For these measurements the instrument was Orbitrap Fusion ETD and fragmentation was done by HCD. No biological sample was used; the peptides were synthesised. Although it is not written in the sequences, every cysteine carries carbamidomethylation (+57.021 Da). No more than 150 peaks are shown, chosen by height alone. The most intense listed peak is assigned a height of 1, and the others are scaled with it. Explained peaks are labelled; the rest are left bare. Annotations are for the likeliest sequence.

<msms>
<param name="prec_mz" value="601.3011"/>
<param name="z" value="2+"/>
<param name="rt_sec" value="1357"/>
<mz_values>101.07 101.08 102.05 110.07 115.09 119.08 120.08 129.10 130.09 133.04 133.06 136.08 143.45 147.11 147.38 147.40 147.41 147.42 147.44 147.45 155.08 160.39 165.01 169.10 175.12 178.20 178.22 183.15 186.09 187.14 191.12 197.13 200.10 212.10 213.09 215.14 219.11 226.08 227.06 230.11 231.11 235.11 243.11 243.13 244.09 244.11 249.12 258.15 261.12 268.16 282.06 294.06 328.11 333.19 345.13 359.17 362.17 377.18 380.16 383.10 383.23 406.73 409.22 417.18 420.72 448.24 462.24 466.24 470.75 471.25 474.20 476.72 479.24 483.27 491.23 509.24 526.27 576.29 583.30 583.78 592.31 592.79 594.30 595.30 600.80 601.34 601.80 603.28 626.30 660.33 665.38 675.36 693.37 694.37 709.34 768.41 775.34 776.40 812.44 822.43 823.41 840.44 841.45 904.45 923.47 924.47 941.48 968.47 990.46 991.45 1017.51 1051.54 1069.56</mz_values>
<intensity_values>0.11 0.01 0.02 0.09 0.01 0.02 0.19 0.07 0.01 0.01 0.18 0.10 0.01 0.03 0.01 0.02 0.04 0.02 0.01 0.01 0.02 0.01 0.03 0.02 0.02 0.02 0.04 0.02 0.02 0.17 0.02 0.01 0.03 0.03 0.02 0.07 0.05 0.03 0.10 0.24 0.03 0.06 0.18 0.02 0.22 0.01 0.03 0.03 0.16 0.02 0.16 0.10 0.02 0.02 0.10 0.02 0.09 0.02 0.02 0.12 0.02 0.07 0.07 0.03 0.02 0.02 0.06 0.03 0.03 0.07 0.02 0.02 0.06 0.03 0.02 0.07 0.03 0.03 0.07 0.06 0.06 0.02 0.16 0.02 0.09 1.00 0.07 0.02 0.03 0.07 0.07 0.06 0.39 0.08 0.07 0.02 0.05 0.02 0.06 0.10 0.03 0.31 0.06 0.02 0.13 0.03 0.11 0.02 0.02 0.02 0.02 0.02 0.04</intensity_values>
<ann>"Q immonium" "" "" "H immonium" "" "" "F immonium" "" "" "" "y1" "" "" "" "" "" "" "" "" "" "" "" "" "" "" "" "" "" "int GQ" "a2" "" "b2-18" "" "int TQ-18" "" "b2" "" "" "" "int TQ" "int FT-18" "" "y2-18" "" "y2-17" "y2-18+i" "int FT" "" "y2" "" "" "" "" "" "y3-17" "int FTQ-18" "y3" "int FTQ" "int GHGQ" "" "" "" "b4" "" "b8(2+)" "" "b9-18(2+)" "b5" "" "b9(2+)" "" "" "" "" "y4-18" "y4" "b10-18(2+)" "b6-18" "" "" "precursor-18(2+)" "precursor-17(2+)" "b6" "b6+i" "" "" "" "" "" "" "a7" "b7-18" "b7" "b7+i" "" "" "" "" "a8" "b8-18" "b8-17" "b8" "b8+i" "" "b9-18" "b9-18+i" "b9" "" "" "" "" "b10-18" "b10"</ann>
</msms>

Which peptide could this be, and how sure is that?
TIGHGQVFTQN
Estimated probability: 99%
Lower-ranked matches: -